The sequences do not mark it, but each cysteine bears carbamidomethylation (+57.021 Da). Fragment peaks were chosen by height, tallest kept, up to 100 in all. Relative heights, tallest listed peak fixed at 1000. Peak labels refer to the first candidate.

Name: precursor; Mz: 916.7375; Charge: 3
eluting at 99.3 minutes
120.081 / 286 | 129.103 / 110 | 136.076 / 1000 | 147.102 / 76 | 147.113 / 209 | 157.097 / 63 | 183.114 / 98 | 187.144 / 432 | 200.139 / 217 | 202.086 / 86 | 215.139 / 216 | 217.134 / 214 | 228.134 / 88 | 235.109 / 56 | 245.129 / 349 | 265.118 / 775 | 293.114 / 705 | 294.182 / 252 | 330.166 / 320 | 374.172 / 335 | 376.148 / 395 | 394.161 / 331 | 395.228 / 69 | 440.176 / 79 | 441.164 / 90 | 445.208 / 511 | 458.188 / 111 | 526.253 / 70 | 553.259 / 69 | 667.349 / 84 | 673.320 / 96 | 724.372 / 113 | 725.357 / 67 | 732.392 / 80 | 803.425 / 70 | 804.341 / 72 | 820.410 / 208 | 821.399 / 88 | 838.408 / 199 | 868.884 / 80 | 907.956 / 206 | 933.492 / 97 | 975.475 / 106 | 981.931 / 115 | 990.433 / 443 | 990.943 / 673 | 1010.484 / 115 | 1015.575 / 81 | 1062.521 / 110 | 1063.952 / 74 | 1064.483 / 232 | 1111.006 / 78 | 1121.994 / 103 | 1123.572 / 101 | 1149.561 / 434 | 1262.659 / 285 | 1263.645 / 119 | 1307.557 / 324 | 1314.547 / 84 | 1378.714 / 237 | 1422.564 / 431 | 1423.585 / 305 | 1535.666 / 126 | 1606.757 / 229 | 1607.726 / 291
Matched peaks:
* 120.081 = imm. F
* 129.103 = y1-H2O
* 136.076 = imm. Y
* 147.113 = y1
* 187.144 = int TI-CO
* 215.139 = int TI
* 217.134 = int FP-CO
* 245.129 = int FP
* 265.118 = a2
* 293.114 = b2
* 294.182 = y2
* 330.166 = int TID
* 374.172 = int PFE
* 376.148 = b3-H2O
* 394.161 = b3
* 445.208 = int PFEA
* 553.259 = y4-NH3
* 667.349 = y5
* 673.320 = int PFEAID
* 724.372 = y6
* 820.410 = y7-H2O
* 821.399 = y7-NH3
* 838.408 = y7
* 975.475 = y8
* 981.931 = y17-NH3++
* 990.433 = y17++
* 990.943 = y17++ isotope
* 1063.952 = y18++
* 1307.557 = y11
* 1422.564 = y12
* 1535.666 = y13
Assignment: YETIDFPFEAIDGCDHNGPFEFK [0.99]
PTMs: only the fixed ones; Elemental formula: C126H170N28O40S; Calculated mass: 2747.1850 Da; Error: +2.1 ppm; Bonds covered: 13 of 22; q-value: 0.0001; Stretches of unproven order: Y1-E2, I4-D5, P7-A10, G13-D15, P19-E21

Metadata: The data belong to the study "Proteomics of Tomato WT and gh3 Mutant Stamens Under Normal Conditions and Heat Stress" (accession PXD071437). organism=Solanum lycopersicum. Conditions of this sample: strain: Micro-Tom; material: stamens from 10 mm floral buds. Proteolysis: trypsin. Measurements were performed with Q Exactive as the instrument.